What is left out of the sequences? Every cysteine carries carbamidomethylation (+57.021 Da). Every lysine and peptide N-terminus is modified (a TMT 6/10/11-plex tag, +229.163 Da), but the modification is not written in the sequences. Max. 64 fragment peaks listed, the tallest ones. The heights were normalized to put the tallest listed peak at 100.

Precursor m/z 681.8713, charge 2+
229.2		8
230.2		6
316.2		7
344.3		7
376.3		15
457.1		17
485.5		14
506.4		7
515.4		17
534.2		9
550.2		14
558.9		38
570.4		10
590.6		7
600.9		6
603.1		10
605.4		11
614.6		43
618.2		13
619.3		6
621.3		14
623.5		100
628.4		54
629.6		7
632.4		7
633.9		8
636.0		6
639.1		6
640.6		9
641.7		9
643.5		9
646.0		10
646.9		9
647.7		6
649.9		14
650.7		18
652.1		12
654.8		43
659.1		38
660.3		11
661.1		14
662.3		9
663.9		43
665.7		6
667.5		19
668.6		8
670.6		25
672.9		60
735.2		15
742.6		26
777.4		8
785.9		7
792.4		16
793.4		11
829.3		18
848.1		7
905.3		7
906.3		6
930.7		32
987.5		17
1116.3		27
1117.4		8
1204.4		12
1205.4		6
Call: TALINSTGEEV
Certainty: very strong, 99%
Mass error: +2.9 ppm
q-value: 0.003
Protein match: Prelamin-A/C (LMNA, P02545)
Position in protein: 528-538
Specificity: one end was not made by the enzyme
Residues whose order the peaks leave open: T1-L3, E9-V11
Peak annotations: 229.2 -> y2-H2O; 376.3 -> y3; 515.4 -> b3; 534.2 -> y5; 621.3 -> y6; 628.4 -> b4; 629.6 -> b4 isotope; 672.9 -> parent-H2O^2+; 735.2 -> y7; 742.6 -> b5; 829.3 -> b6; 930.7 -> b7; 987.5 -> b8

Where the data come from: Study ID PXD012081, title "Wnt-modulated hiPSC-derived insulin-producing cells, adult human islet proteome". Organism: Homo sapiens. The sample: run type: fraction series; material: hiPSC-derived pancreatic endocrine cells and adult pancreatic islets (mixed in TMT pool); extract: basic pH reversed-phase peptide fraction. The digestion used trypsin. Fragmentation was carried out by CID, with Orbitrap Fusion as the instrument. Fragment m/z values are accurate only to about 0.5.